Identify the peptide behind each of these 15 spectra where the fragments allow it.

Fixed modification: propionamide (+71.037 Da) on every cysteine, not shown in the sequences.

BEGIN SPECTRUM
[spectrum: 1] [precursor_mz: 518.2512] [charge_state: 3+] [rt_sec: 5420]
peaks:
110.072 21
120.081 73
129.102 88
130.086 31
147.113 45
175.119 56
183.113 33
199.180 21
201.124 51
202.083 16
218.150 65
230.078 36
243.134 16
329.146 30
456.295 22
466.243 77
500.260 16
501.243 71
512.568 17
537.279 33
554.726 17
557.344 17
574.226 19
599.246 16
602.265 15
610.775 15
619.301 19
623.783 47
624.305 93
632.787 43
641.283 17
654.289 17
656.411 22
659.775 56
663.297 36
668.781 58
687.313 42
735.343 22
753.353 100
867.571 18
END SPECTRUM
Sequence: NDVMNLLESAGFSR
Conf.: confident
Mods: none; Formula: C65H105N19O23S; Monoisotopic mass: 1551.7351 Da; Bonds covered: 9 of 13; Protein match: Structural maintenance of chromosomes protein 3 (SMC3, Q9UQE7); Taxon: Homo sapiens; Neutral mass: 1551.732 Da
Fragment assignments:
  175.119 y1
  466.243 y4
  537.279 y5
  624.305 y6
  753.353 y7
  230.078 b2
  329.146 b3
  574.226 b5
  687.313 b6
  735.343 y7-18
  202.083 a2
  243.134 internal LE
  120.081 imm(F)

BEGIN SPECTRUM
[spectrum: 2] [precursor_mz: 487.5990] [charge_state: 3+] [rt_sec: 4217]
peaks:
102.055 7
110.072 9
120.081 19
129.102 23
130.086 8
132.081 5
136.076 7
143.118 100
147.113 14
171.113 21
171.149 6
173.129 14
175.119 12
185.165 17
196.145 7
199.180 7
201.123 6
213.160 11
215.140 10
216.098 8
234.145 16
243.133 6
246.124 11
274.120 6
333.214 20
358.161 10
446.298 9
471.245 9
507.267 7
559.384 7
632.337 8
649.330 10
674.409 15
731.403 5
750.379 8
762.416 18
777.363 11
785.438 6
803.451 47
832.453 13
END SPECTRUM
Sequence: SWEIITVEEAKR
Conf.: fairly confident
Mods: none; Formula: C65H105N17O21; Monoisotopic mass: 1459.7671 Da; Bonds covered: 5 of 11; Protein match: Nuclear receptor coactivator 7 (NCOA7, Q8NI08); Taxon: Homo sapiens; Neutral mass: 1459.775 Da
Fragment assignments:
  175.119 y1
  632.337 y5
  731.403 y6
  832.453 y7
  274.120 b2
  246.124 a2
  102.055 imm(E)

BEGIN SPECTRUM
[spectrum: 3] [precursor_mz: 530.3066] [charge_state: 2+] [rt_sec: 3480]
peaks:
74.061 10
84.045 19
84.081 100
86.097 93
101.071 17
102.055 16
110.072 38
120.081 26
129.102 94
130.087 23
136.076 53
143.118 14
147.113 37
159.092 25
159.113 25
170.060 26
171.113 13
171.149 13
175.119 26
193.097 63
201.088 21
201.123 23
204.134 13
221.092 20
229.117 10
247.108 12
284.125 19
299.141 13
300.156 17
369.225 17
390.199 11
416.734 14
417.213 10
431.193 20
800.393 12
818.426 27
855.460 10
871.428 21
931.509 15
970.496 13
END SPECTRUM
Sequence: KLSDILNEK
Conf.: confident
Mods: none; Formula: C46H82N12O16; Monoisotopic mass: 1058.5972 Da; Bonds covered: 4 of 8; Protein match: Fanconi anemia group I protein (FANCI, Q9NVI1); Taxon: Homo sapiens; Neutral mass: 1058.599 Da
Fragment assignments:
  147.113 y1
  390.199 y3
  818.426 y7
  931.509 y8
  129.102 y1-18
  130.087 y1-17
  84.045 imm(E-18)
  84.081 imm(K-17)
  86.097 imm(L/I)
  102.055 imm(E)

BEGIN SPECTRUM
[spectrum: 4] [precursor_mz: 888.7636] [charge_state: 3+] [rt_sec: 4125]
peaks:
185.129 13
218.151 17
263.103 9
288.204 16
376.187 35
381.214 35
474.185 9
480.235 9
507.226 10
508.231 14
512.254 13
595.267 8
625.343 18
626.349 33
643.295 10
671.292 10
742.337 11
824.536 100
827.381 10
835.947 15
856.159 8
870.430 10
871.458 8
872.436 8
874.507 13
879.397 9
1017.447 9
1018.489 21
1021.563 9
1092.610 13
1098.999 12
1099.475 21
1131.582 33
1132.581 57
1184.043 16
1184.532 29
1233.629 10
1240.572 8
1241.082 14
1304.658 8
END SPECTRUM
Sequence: AIIGLYNYAHEMTHGASDREYPR
Conf.: tentative
Neutral mass: 2663.269 Da
Fragment assignments:
  1017.447 y17^2
  1098.999 y18^2
  1184.043 y20^2
  1240.572 y21^2
  827.381 y21^3
  185.129 b2
  1241.082 y21^2 M+1

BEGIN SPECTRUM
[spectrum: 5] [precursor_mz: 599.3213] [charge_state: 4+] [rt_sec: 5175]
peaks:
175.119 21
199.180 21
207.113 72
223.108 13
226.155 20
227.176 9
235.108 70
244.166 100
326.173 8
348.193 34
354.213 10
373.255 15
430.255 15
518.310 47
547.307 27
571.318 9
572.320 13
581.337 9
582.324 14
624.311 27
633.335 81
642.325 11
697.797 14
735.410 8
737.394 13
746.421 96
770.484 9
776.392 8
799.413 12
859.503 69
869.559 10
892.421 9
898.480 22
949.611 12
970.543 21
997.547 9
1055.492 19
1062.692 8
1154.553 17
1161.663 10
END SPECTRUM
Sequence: YSILHANVVVYSYHYLLDPK
Conf.: tentative
Neutral mass: 2393.256 Da
Fragment assignments:
  244.166 y2
  799.413 b7
  898.480 b8
  997.547 b9
  226.155 y2-18
  223.108 a2

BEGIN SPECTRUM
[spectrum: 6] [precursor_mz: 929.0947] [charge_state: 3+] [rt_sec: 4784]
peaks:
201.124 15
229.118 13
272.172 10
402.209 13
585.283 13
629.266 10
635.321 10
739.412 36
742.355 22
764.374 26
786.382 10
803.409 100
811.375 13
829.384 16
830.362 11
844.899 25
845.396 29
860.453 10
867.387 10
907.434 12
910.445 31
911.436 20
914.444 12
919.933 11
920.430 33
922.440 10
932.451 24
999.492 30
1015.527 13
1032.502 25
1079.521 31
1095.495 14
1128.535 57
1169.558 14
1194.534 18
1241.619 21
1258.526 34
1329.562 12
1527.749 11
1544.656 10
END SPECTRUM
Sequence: AYHEQLSVAEITSSCFEPNSQM[+15.9949]VK
Conf.: fairly confident
Mods: oxidation on M22; Formula: C119H185N31O42S2; Monoisotopic mass: 2784.2735 Da; Bonds covered: 6 of 23; Protein match: Tubulin alpha-8 chain (TUBA8, Q9NY65); Taxon: Homo sapiens; Neutral mass: 2784.262 Da
Fragment assignments:
  1544.656 y13
  629.266 b5
  742.355 b6
  829.384 b7
  999.492 b9
  1128.535 b10
  1241.619 b11
  920.430 y16-18^2
  811.375 b7-18
  910.445 b8-18
  911.436 b8-17

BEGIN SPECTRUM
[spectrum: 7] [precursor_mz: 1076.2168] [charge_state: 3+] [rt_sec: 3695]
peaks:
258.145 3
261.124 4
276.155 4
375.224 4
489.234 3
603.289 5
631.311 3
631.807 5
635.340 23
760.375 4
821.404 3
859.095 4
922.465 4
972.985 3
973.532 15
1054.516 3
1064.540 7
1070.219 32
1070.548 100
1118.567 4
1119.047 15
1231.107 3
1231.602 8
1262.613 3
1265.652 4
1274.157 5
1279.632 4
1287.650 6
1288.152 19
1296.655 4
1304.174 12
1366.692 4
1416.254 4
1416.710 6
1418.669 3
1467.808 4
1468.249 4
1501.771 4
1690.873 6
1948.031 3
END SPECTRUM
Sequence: QPAVSHPGHRPDKEPNLTYEPQLPYVEK
Conf.: fairly confident
Mods: none; Formula: C145H220N40O44; Monoisotopic mass: 3225.6207 Da; Bonds covered: 9 of 27; Protein match: Tight junction protein 1 (TJP1, Q07157); Taxon: Homo sapiens; Neutral mass: 3225.629 Da
Fragment assignments:
  276.155 y2
  375.224 y3
  635.340 y5
  973.532 y8
  1265.652 y10
  1366.692 y11
  1690.873 y14
  1948.031 y16
  1304.174 y22^2
  1279.632 b12
  1296.655 b23^2
  258.145 y2-18
  603.289 b6-17
  1262.613 b12-17
  631.311 b12-18^2
  631.807 b12-17^2
  760.375 b14-17^2
  922.465 b17-17^2
  972.985 b18-17^2
  1054.516 b19-17^2
  1118.567 b20-18^2
  1119.047 b20-17^2
  1231.107 b22-18^2
  1231.602 b22-17^2
  1287.650 b23-18^2
  1288.152 b23-17^2
  1070.219 precursor-18^3
  1070.548 precursor-17^3
  261.124 internal PY
  489.234 internal PYVE

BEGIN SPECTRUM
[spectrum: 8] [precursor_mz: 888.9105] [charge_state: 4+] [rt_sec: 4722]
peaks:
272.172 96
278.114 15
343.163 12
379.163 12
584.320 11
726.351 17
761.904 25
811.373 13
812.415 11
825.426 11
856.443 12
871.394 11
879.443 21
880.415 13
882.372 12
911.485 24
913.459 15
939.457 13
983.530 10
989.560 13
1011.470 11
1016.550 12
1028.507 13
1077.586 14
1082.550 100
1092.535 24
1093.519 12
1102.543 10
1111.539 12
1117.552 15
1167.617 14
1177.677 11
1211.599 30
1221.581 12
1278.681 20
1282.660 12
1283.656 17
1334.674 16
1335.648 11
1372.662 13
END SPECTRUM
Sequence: FETVNPNSTSSWFTESDTPQTNVTHVTQLER
Conf.: tentative
Neutral mass: 3551.613 Da
Fragment assignments:
  983.530 y8
  761.904 y13^2
  913.459 y16^2
  1028.507 y18^2
  1093.519 y19-17^2
  871.394 b8-18

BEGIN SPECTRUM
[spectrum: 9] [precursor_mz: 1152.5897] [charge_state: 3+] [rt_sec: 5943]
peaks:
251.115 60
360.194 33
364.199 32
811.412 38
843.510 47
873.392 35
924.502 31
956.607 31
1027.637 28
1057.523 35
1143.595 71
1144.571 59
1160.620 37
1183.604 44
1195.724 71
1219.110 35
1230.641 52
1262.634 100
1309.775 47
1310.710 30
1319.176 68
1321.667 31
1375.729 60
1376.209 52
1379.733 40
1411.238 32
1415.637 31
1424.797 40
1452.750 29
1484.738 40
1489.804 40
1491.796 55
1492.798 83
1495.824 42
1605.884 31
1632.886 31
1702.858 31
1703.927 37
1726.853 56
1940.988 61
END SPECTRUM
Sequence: YTLEQALLSASQEIEM[+15.9949]HADNPAAIQTVVLQR
Conf.: fairly confident
Mods: oxidation on M16; Formula: C149H243N41O51S; Monoisotopic mass: 3454.7402 Da; Bonds covered: 14 of 30; Protein match: Pleckstrin homology domain-containing family A member 5 (PLEKHA5, Q9HAU0); Taxon: Homo sapiens; Neutral mass: 3454.747 Da
Fragment assignments:
  843.510 y7
  956.607 y8
  1027.637 y9
  1195.724 y11
  1309.775 y12
  1424.797 y13
  1495.824 y14
  1632.886 y15
  1183.604 y21^2
  1219.110 y22^2
  1262.634 y23^2
  1319.176 y24^2
  1375.729 y25^2
  1411.238 y26^2
  1230.641 y23-64^2
  360.194 b3-18

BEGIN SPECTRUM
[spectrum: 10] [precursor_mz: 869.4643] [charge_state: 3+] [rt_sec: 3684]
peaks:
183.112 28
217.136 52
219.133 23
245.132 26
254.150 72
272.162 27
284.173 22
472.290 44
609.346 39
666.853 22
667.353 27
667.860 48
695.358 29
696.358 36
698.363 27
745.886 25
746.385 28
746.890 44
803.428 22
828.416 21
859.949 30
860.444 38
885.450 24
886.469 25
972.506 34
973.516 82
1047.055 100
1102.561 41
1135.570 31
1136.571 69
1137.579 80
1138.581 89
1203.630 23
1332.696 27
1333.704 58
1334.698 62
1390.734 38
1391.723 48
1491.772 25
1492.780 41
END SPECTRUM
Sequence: VTAIEPIINHGGASASTQHLHPSLR
Conf.: fairly confident
Mods: none; Formula: C113H184N36O35; Monoisotopic mass: 2605.3725 Da; Bonds covered: 8 of 24; Protein match: Protein ELYS (AHCTF1, Q8WYP5); Taxon: Homo sapiens; Neutral mass: 2605.371 Da
Fragment assignments:
  472.290 y4
  609.346 y5
  1333.704 y12
  667.353 y12^2
  828.416 y16^2
  885.450 y17^2
  1047.055 y20^2
  1203.630 y23^2
  272.162 b3
  1102.561 y21-18^2
  183.112 b2-18
  254.150 b3-18
  1334.698 y12 M+1

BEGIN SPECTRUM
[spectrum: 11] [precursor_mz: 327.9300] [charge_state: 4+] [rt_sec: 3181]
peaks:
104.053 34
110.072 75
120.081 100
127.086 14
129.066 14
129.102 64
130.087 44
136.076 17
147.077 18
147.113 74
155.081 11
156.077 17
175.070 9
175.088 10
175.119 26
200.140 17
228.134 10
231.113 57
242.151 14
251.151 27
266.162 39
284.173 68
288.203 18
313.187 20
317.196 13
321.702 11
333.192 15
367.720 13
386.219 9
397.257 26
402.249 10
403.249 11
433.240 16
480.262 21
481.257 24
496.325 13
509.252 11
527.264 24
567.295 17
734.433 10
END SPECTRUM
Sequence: LQAMMTHLHVK
Conf.: fairly confident
Could also be: LQAMMTHLVHK [doubtful]
Mods: none; Formula: C57H97N17O14S2; Monoisotopic mass: 1307.6842 Da; Bonds covered: 7 of 10; Protein match: Forkhead box protein P1 (FOXP1, Q9H334); Taxon: Homo sapiens; Neutral mass: 1307.691 Da
Fragment assignments (best match):
  147.113 y1
  496.325 y4
  317.196 y5^2
  734.433 y6
  367.720 y6^2
  433.240 y7^2
  242.151 b2
  313.187 b3
  129.102 y1-18
  130.087 y1-17
  104.053 imm(M)
  110.072 imm(H)

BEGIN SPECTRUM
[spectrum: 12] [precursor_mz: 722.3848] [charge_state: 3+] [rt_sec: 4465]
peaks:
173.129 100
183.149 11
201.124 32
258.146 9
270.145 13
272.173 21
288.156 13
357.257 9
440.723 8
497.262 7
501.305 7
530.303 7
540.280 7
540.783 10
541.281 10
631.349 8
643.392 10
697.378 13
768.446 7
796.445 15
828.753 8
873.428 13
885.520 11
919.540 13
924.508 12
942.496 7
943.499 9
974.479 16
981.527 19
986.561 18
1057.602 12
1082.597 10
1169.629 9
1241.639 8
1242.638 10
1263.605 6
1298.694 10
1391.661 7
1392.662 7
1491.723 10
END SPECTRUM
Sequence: TVRPWGVQGPLTWQQFHK
Conf.: fairly confident
Mods: none; Formula: C102H149N29O24; Monoisotopic mass: 2164.1330 Da; Bonds covered: 7 of 17; Protein match: Mediator of RNA polymerase II transcription subunit 13 (MED13, Q9UHV7); Taxon: Homo sapiens; Neutral mass: 2164.133 Da
Fragment assignments:
  873.428 y6
  974.479 y7
  1241.639 y10
  201.124 b2
  697.378 b6
  796.445 b7
  924.508 b8
  981.527 b9
  173.129 a2
  768.446 a7
  497.262 internal RPWG
  1242.638 y10 M+1

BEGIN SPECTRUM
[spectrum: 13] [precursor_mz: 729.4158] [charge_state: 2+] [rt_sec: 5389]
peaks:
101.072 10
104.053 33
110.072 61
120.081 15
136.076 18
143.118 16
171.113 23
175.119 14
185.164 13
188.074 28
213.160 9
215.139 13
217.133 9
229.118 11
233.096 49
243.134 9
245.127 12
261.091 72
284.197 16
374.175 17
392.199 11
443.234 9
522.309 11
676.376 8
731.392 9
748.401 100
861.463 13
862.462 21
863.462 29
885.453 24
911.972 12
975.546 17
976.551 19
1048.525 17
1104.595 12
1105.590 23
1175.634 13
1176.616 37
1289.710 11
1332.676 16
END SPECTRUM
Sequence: AVLAELNASLLGMR
Conf.: fairly confident
Mods: none; Formula: C63H112N18O19S; Monoisotopic mass: 1456.8072 Da; Bonds covered: 5 of 13; Protein match: Ribosome quality control complex subunit NEMF (NEMF, O60524); Taxon: Homo sapiens; Neutral mass: 1456.817 Da
Fragment assignments:
  175.119 y1
  676.376 y6
  861.463 y8
  171.113 b2
  284.197 b3
  143.118 a2
  104.053 imm(M)

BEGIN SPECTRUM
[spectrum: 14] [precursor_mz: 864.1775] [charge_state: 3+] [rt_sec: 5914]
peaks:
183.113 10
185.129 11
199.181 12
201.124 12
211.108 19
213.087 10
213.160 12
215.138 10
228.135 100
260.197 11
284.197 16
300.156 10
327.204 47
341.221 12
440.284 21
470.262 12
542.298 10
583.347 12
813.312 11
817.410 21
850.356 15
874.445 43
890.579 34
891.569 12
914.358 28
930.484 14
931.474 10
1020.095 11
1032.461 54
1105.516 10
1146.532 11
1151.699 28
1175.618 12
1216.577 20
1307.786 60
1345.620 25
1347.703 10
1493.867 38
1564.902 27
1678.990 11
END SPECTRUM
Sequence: VQVLIATSTLAWGVNFPAHLVIIK
Conf.: fairly confident
Mods: none; Formula: C124H200N30O30; Monoisotopic mass: 2589.5047 Da; Bonds covered: 9 of 23; Protein match: Activating signal cointegrator 1 complex subunit 3 (ASCC3, Q8N3C0); Taxon: Homo sapiens; Neutral mass: 2589.511 Da
Fragment assignments:
  260.197 y2
  890.579 y8
  1151.699 y10
  1307.786 y12
  1493.867 y13
  1564.902 y14
  228.135 b2
  327.204 b3
  440.284 b4
  211.108 b2-17
  185.129 internal IA
  213.160 internal VL
  215.138 internal TL
  341.221 internal QVL

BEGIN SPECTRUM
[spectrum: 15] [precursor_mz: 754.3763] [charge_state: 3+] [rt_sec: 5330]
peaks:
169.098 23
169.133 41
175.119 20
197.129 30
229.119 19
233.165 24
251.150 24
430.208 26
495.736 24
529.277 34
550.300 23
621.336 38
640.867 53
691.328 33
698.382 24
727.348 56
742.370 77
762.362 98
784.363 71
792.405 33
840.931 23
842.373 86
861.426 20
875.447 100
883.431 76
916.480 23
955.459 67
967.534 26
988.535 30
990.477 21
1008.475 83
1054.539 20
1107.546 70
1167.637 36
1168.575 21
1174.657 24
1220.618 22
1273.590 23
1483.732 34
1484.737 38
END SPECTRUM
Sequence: IHEEFGAVFDQLIAEQTGEK
Conf.: fairly confident
Mods: none; Formula: C101H153N25O34; Monoisotopic mass: 2260.1012 Da; Bonds covered: 7 of 19; Protein match: Rho guanine nucleotide exchange factor TIAM1 (TIAM1, Q13009); Taxon: Homo sapiens; Neutral mass: 2260.107 Da
Fragment assignments:
  691.328 y6
  762.362 y7
  875.447 y8
  988.535 y9
  251.150 b2
  784.363 b7
  883.431 b8
  1273.590 b11

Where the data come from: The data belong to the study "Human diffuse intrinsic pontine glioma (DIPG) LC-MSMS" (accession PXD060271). Biological source: Homo sapiens. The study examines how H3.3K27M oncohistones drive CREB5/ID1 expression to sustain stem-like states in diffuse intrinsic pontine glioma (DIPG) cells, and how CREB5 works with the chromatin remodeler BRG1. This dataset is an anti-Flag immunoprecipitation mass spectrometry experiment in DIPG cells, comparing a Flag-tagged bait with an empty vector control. enzyme=trypsin. Precursors were fragmented using HCD; instrument: Q Exactive HF.